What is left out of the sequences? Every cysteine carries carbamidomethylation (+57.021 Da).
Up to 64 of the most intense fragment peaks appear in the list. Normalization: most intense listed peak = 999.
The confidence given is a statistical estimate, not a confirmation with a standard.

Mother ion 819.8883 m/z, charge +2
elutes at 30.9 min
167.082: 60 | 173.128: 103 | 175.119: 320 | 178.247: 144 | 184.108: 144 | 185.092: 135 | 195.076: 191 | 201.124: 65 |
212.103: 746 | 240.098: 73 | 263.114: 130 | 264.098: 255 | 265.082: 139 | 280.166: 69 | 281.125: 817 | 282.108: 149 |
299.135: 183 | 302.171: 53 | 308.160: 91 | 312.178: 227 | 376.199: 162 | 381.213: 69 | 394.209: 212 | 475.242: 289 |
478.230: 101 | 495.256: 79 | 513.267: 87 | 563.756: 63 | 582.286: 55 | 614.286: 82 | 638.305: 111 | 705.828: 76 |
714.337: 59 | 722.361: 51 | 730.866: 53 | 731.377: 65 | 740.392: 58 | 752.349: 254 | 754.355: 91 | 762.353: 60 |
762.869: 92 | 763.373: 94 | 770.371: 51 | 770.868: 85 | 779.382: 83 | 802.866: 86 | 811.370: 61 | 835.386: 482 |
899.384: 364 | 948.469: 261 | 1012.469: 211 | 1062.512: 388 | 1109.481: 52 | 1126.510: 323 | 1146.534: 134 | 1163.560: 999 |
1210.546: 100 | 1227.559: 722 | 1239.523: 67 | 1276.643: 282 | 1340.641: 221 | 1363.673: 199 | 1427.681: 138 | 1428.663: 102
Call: NPSITNIM(ox)NYYHR
Assignment confidence: near certain, 99%
Mods: oxidation on M8
Molecular formula: C71H107N21O22S
Bonds covered: 12 of 12
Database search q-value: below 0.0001
Annotated peaks: 1163.560 is y(9)-CH4SO; 281.125 is b(3)-H2O; 212.103 is b(2); 1227.559 is y(9); 835.386 is y(6)-CH4SO; 1062.512 is y(8)-CH4SO; 899.384 is y(6); 1126.510 is y(8); 175.119 is y(1); 475.242 is y(3); 1276.643 is y(10)-CH4SO; 948.469 is y(7)-CH4SO; 752.349 is y(5); 312.178 is y(2); 1340.641 is y(10); 394.209 is b(4)-H2O; 1012.469 is y(7); 1363.673 is y(11)-CH4SO; 195.076 is b(2)-NH3; 299.135 is b(3); 282.108 is b(3)-NH3; 184.108 is a(2); 1427.681 is y(11); 185.092 is internal PS; 1146.534 is b(10)-H2O; 638.305 is y(4); 173.128 is internal SI-CO; 763.373 is y(12)^2 isotope; 762.869 is y(12)^2; 754.355 is y(12)-NH3^2; 513.267 is b(5); 614.286 is y(9)^2; 495.256 is b(5)-H2O; 705.828 is y(11)-NH3^2; 201.124 is internal SI; 563.756 is y(8)^2; 811.370 is p-NH3^2; 167.082 is internal PS-H2O; 714.337 is y(11)^2; 740.392 is b(7); 582.286 is y(9)-CH4SO^2; 730.866 is y(12)-CH4SO^2; 302.171 is internal SIT; 1109.481 is y(8)-NH3

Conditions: The sample is from Prevotella intermedia ATCC 25611 = DSM 20706. The digesting enzyme was trypsin. The mass spectrometer used for acquisition was Orbitrap Fusion Lumos.